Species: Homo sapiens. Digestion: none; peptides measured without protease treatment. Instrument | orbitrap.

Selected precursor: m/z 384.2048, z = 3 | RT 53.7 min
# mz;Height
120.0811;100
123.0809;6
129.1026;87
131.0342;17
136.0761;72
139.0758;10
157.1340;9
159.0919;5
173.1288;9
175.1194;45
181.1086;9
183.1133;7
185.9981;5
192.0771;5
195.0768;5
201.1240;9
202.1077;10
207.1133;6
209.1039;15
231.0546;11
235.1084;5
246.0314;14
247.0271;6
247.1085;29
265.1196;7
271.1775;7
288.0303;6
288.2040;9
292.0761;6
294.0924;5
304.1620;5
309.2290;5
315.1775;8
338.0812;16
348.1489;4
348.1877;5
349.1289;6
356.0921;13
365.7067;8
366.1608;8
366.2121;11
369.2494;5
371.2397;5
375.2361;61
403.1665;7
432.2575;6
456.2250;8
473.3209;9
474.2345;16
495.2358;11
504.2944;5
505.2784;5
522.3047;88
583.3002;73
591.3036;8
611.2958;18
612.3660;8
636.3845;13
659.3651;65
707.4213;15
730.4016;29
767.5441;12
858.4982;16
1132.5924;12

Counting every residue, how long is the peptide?
The peptide has 9 residues.

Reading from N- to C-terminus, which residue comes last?
Arginine, written R.

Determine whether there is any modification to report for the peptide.
No reportable modification.

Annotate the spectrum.
175.12 y1 | 288.20 y2 | 375.24 y3 | 522.30 y4 | 659.37 y5 | 730.40 y6 | 365.71 y6(2+) | 858.50 y7 | 271.18 y2-NH3 | 504.29 y4-H2O | 505.28 y4-NH3 | 474.23 b4-H2O | 611.30 b5-H2O | 265.12 a2 | 173.13 internal SL-CO | 181.11 internal AH-CO | 183.11 internal SL-H2O | 201.12 internal SL | 207.11 internal FS-CO | 209.10 internal AH | 235.11 internal FS | 120.08 imm F | 136.08 imm Y

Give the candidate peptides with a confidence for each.
EYKAHFSLR (secure, 99%)

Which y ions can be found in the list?
y1, y2, y3, y4, y5, y6 and y7.